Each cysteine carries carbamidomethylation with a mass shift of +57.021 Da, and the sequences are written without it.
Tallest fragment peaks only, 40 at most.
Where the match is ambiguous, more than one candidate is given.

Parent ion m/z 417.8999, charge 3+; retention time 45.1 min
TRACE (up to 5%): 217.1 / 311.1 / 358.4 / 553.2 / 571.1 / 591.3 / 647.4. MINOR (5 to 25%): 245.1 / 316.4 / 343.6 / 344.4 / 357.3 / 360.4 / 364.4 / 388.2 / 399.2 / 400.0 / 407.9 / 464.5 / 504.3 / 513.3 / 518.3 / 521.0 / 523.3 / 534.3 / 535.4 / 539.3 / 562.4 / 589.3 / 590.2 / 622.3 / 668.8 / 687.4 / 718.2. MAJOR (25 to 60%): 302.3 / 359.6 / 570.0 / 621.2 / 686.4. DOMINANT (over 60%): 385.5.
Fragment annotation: 357.3 = y3 +PLK | 621.2 = y5 +PS(+79.97) | 718.2 = y6 +P | 359.6 = y6++ | 388.2 = y7++ +G | 513.3 = y9++ +HL | 570.0 = y10++ +L | 534.3 = b5 | 316.4 = b6++ +P | 553.2 = b10++ | 523.3 = y5-H3PO4 | 302.3 = y5-H2O++ | 464.5 = y9-H3PO4++ | 521.0 = y10-H3PO4++ | 399.2 = b8-H3PO4++ | 385.5 = precursor-H3PO4+++ | 622.3 = y5 13C
Possible sequences: {"LLHLGPPS(+79.97)PLK": 0.99}
Modified residues: phosphorylation on S8
Chemical formula: C56H95N14O16P
Calculated monoisotopic mass: 1250.6788 Da
Error: -0.7 ppm
Backbone bonds with an ion: 7 of 10
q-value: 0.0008
Protein: Securin (Pttg1, Q9CQJ7)
Protein's organism: Mus musculus
Observed mass: 1250.678 Da

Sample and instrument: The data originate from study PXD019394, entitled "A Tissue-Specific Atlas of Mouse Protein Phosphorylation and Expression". Sample from Mus musculus. The proteins were cleaved with trypsin. Mass spectrometer LTQ Orbitrap, fragmentation CID. MS2 resolution: low (0.5 m/z tolerance).